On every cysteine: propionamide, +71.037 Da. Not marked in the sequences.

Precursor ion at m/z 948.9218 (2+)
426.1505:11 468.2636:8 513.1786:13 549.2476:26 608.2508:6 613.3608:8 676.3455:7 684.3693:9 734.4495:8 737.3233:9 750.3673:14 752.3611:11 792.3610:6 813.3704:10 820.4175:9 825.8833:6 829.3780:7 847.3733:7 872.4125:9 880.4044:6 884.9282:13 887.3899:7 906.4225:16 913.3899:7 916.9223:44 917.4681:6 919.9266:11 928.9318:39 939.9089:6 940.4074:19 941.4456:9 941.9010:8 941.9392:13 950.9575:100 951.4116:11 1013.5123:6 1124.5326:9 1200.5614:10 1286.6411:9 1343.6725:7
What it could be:
- [Formyl]-MHESLM[Oxidation]LFDSICNNK | 35%
Precursor neutral mass: 1895.829 Da
Ion assignments: y4 (549.25), y9 (1124.53), b3 (426.15), b4 (513.18), y7-NH3 (847.37), y13-NH3++ (792.36), b5-H2O (608.25), p-CH4SO++ (916.92), p-H2O++ (939.91), p-NH3++ (940.41)

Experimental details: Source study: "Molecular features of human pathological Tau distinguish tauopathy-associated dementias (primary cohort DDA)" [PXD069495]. The sample material stems from Homo sapiens. Conditions of this sample: material: cerebral cortex; clinical group: chronic traumatic encephalopathy; extract: sarkosyl-insoluble fraction. For digestion, trypsin was used. The mass spectrometer was timsTOF Pro.